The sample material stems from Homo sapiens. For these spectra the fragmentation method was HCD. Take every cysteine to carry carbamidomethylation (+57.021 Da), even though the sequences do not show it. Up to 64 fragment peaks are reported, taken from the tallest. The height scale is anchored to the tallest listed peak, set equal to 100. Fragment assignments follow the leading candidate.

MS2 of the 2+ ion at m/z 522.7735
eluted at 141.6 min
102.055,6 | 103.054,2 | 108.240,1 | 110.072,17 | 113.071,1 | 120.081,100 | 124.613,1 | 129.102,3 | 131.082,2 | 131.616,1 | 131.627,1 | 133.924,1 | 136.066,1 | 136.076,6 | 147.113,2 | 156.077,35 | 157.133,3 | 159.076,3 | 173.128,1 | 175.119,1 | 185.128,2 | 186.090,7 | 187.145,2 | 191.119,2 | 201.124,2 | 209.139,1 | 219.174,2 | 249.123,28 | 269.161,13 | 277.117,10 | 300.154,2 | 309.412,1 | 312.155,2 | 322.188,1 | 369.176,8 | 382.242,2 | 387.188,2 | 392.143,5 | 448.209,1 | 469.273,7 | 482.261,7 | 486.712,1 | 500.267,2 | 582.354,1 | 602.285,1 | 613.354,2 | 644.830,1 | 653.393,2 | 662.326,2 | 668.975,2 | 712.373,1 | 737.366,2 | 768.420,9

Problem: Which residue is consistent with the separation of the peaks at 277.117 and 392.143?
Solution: The step is 115.026; aspartate (D) has residue mass 115.027 and matches it.

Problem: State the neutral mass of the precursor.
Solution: A neutral mass of 1043.532 Da follows from (m/z − 1.00728) × 2.

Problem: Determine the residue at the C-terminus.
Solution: H = histidine.

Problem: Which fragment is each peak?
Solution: 156.077 y1 | 269.161 y2 | 382.242 y3 | 469.273 y4 | 582.354 y5 | 653.393 y6 | 768.420 y7 | 277.117 b2 | 392.143 b3 | 249.123 a2 | 157.133 AL-CO internal | 173.128 LS-CO internal | 185.128 AL internal | 201.124 LS internal | 300.154 DAL internal | 102.055 imm E | 110.072 imm H | 120.081 imm F

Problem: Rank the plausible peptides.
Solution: FEDALSLIH
Match probability: 0.99
Runners-up: n/a

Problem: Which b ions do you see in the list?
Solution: b2 and b3.

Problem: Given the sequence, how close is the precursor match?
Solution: Taking 522.7717 as the calculated m/z, the error equals +3.5 ppm.

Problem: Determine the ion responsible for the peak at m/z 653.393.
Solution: The peak at m/z 653.393 is the ion y6, which here means the last 6 residues (ALSLIH), charge 1+.